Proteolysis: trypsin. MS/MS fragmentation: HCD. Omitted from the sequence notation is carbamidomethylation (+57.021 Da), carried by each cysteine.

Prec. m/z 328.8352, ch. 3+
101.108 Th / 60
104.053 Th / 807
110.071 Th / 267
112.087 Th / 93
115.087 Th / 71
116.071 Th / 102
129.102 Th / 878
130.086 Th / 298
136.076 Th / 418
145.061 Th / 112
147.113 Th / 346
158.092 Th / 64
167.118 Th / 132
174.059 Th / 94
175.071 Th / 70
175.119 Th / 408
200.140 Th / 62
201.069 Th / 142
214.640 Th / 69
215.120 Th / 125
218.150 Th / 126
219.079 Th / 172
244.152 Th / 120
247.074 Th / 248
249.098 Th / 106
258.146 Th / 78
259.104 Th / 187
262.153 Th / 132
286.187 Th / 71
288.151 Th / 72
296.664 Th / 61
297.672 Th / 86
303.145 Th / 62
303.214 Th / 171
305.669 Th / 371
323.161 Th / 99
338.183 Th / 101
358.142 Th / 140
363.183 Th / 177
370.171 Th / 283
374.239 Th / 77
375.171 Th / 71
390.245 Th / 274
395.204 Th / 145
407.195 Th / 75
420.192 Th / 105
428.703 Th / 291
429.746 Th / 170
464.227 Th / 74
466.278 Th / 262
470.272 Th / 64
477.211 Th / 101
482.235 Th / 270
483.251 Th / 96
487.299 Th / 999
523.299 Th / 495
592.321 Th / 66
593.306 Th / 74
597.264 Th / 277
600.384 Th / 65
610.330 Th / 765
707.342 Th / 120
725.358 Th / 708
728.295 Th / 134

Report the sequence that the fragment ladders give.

Precursor record: m/z 328.8352 | charge 3+ | neutral mass 983.484 Da.

y series read C-terminus first; origin at water plus a proton (19.018):
y1 147.113: +128.095 = K
y2 303.214: +156.101 = R
y3 466.278: +163.064 = Y
y4 523.299: +57.021 = G
y5 610.330: +87.031 = S
y6 725.358: +115.028 = D
Spacing between the final y ion and MH+: 259.13 = tentatively K + M, order unknown

Together the steps give [259.13]DSGYRK, with each open stretch written as its mass.

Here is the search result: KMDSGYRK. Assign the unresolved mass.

259.13 = KM (calculated 259.135)
Its calculated mass is 983.486 Da, and the precursor gives 983.484.

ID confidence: 99%
Ions assigned:
101.11 a1+
104.05 Imm-M
112.09 Imm-R-NH3
129.10 y1-H2O+
130.09 y1-NH3+
136.08 Imm-Y
145.06 internal SG
147.11 y1+
219.08 internal MD-CO
247.07 internal MD
262.15 y4++
286.19 y2-NH3+
296.66 y5-H2O++
303.21 y2+
305.67 y5++
323.16 precursor-NH3+++
358.14 b3-NH3+
363.18 y6++
375.17 b3+
420.19 y7-NH3++
428.70 y7++
464.23 internal SGYR
466.28 y3+
523.30 y4+
592.32 y5-H2O+
593.31 y5-NH3+
610.33 y5+
707.34 y6-H2O+
725.36 y6+